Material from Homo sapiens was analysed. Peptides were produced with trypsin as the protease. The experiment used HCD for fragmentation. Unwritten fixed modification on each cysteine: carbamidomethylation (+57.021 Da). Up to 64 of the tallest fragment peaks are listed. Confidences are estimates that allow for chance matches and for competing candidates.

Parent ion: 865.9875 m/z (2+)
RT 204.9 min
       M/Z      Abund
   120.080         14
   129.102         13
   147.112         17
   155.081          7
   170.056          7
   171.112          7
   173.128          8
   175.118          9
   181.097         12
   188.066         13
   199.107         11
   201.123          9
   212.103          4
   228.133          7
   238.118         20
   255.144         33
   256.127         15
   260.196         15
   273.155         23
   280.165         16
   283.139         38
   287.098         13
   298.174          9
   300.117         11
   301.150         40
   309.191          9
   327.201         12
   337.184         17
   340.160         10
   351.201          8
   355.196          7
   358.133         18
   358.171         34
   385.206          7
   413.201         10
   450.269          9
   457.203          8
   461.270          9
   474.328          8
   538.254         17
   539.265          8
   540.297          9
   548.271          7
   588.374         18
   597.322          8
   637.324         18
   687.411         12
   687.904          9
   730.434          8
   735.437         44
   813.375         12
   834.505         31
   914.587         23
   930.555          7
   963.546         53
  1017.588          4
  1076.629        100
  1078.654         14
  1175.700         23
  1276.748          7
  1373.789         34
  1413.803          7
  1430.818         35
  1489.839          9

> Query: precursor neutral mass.
M = (m/z − 1.00728) × 2 = 1729.960 Da.

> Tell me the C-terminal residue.
Lysine, written K.

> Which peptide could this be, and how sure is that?
1. [+43.0058]-GSIGPTVLEVFNTLLK [99%]

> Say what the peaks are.
y1 (147.112), y2 (260.196), y4 (474.328), y5 (588.374), y6 (735.437), y7 (834.505), y8 (963.546), y9 (1076.629), y10 (1175.700), y11 (1276.748), y12 (1373.789), y13 (1430.818), b2 (188.066), b3 (301.150), b4 (358.171), y1-18 (129.102), y13-17 (1413.803), b2-18 (170.056), b3-18 (283.139), b4-18 (340.160), b7-18 (637.324), a3 (273.155), internal GP (155.081), internal IG (171.112), internal SI-28 (173.128), internal PT-18 (181.097), internal PT (199.107), internal SI (201.123), internal GPT-18 (238.118), internal GPT (256.127), internal PTV-18 (280.165), internal PTV (298.174), internal SIGP (355.196), internal PTVLE (540.297), imm F (120.080)